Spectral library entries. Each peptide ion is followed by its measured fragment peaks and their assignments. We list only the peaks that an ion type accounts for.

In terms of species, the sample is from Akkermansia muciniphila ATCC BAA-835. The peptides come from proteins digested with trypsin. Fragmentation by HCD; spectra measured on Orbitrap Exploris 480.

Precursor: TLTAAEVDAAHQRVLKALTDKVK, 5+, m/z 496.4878
[101.071,126] (immonium Q)
[102.055,103] (immonium E)
[110.071,32] (immonium H)
[115.087,58] (AA-CO internal)
[129.102,261] (y1-H2O+)
[130.086,57] (y1-NH3+)
[143.081,59] (AA internal)
[145.097,464] (TA-CO internal)
[147.113,123] (y1+)
[155.082,28] (TA-H2O internal)
[157.134,110] (AL-CO internal)
[173.092,354] (TA internal)
[185.128,142] (AL internal)
[187.144,999] (a2+)
[201.087,131] (AE internal)
[215.139,219] (b2+)
[244.129,65] (DK internal)
[246.184,53] (y2+)
[272.124,28] (AAE internal)
[316.186,28] (b3+)
[369.216,39] (b4-H2O+)
[373.171,35] (TAAE internal)
[374.276,63] (y3+)
[440.251,61] (b5-H2O+)
[458.260,40] (b5+)
[512.652,81] (y13+++)
[536.331,65] (y14+++)
[536.662,73] (y14+++ isotope)
[560.009,175] (y15+++)
[569.294,109] (b6-H2O+)
[587.305,41] (b6+)
[590.348,84] (y5+)
[598.351,461] (y16+++)
[631.375,304] (y17+++)
[674.391,193] (y18+++)
[698.069,538] (y19+++)
[699.942,61] (y12++)
[703.436,44] (y6+)
[721.747,118] (y20+++)
[768.472,81] (y13++)
[774.466,106] (y7+)
[803.992,57] (y14++)
[839.511,70] (y15++)
[897.025,160] (y16++)
[902.573,51] (y8+)
[938.042,32] (y17-NH3++)
[946.558,97] (y17++)
How sure: 99%

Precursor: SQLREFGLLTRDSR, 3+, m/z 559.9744
[112.087,35] (immonium R-NH3)
[120.081,48] (immonium F)
[175.119,69] (y1+)
[216.098,112] (b2+)
[245.127,22] (y2-NH3+)
[262.151,857] (y2+)
[329.183,14] (b3+)
[377.180,32] (y3+)
[485.282,23] (b4+)
[488.277,19] (y12+++)
[516.253,33] (y4-NH3+)
[532.796,103] (y9++)
[553.971,95] (prec-H2O+++)
[554.297,129] (prec-NH3+++)
[597.314,73] (y10++)
[614.325,43] (b5+)
[617.301,102] (y5-NH3+)
[651.365,29] (b11++)
[666.852,64] (y11-NH3++)
[700.366,20] (b12-NH3++)
[708.883,999] (b12++)
[723.398,152] (y12-NH3++)
[730.387,71] (y6-NH3+)
[752.400,23] (b13++)
[761.404,104] (b6+)
[818.411,93] (b7+)
[903.502,24] (a8+)
[931.495,86] (b8+)
[1044.588,22] (b9+)
How sure: 99%